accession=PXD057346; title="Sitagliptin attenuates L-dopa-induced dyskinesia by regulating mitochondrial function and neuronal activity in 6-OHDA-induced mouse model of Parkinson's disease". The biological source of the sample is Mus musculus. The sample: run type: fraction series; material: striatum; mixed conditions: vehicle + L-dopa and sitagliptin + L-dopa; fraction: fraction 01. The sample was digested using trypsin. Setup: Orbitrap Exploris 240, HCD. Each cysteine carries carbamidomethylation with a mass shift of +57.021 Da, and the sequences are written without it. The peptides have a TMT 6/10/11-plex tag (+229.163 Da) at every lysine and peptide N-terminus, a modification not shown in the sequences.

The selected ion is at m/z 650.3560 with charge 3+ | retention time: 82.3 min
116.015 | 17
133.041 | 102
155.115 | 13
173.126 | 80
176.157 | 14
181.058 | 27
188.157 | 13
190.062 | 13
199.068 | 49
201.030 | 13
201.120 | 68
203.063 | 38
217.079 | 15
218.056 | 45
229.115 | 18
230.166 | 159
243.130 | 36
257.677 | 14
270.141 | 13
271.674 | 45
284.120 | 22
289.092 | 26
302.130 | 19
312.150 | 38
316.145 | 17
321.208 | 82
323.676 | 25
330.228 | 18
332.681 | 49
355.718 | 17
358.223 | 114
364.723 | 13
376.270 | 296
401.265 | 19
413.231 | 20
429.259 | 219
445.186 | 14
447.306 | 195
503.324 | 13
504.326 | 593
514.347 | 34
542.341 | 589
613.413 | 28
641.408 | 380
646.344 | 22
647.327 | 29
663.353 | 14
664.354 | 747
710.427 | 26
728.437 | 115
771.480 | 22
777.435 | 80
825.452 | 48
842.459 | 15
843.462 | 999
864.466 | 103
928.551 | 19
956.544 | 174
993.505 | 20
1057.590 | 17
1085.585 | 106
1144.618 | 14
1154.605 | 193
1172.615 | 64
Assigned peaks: y1 +K (376.270), y2 +A (447.306), y3 +G (504.326), y4 +C (664.354), y4^2 (332.681), y5 +I (777.435), y6 +S (864.466), y7 +E (993.505), b1 +Q (358.223), b2 +A (429.259), b3 +L (542.341), b4 +V (641.408), b5 +S (728.437), b6 +D (843.462), b7 +L (956.544), b8 +E (1085.585), b9 +S (1172.615), y4-18 (646.344), y4-17 (647.327), b5-18 (710.427), b6-18 (825.452), b9-18 (1154.605), a1 (330.228), a2 (401.265), a3 (514.347), a4 (613.413), a7 (928.551), a8 (1057.590), a9 (1144.618), int(SI-28) (173.126), int(CG-28) (190.062), int(ES-18) (199.068), int(SI) (201.120), int(SD) (203.063), int(ES) (217.079), int(CG) (218.056), int(DL) (229.115), int(LE) (243.130), int(VSD-18) (284.120), int(CGA) (289.092), int(VSD) (302.130), int(SDL) (316.145), int(SDLE) (445.186), imm. C(cam) (133.041), whole tag (230.166)
Rank 1: QALVSDLESICGAK
Posterior probability: 0.99
Alternative assignments: none
Theoretical neutral mass: 1948.0705 Da
Error: -12.5 ppm
Matched intensity: 93%
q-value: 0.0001
Source protein: Tripartite motif-containing protein 3 (Trim3, Q9R1R2)
Protein positions: 217-230
Species: Mus musculus
Measured neutral mass: 1948.046 Da
Order not fixed by the main ion series: none